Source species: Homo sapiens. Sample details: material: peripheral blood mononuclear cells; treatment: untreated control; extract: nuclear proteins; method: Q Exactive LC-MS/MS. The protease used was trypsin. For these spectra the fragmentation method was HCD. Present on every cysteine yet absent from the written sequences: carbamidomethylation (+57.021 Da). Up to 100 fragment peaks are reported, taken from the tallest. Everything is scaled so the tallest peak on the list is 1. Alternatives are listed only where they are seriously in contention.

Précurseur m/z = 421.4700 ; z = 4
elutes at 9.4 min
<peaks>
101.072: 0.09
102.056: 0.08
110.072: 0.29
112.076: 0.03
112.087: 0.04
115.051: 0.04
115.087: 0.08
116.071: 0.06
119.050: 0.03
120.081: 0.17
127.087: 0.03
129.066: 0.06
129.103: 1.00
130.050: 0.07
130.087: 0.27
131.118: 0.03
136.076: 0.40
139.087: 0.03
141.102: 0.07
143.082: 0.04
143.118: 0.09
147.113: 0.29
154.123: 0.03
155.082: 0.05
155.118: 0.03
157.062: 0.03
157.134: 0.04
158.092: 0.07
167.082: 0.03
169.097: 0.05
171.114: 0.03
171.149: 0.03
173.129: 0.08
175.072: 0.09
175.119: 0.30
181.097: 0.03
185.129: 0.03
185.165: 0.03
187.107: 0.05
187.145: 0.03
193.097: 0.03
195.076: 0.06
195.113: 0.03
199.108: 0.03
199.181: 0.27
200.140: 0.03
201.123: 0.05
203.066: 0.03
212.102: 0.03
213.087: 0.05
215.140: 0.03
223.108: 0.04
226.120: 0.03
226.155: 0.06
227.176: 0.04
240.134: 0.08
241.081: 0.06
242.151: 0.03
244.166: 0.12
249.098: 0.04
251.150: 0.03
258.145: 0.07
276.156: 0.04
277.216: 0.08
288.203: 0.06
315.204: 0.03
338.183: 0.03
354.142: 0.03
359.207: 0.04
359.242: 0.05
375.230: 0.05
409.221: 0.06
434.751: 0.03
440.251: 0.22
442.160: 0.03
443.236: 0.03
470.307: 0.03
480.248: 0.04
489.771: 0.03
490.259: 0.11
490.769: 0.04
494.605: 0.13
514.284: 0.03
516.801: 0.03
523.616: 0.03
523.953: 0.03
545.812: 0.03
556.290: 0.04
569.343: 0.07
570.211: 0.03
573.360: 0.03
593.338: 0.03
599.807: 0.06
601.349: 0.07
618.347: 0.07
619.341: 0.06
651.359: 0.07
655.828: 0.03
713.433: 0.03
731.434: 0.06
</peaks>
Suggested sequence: LIQ[Deamidated]ESDQHLKDVEK
Certainty: 0.95
Modifications: deamidation on Q3 | Calculated mass: 1681.8523 Da | Error: -0.8 ppm | Intensity explained: 39% | Bond coverage: 10 of 13 | Source protein: Transcription elongation regulator 1 (TCERG1, O14776) | Protein positions: 1036-1049 | Species: Homo sapiens | Neutral mass: 1681.851 Da
Peaks accounted for: 129.103 y1-H2O, 110.072 imm H, 147.113 y1, 199.181 a2, 130.087 y1-NH3, 490.259 y4, 101.072 imm Q, 102.056 imm E, 258.145 y2-H2O, 618.347 y5, 599.807 y10++, 731.434 y6, 375.230 y3, 227.176 b2, 276.156 y2, 556.290 y9++, 489.771 y8-H2O++, 713.433 y6-H2O, 655.828 y11-NH3++, 434.751 y7++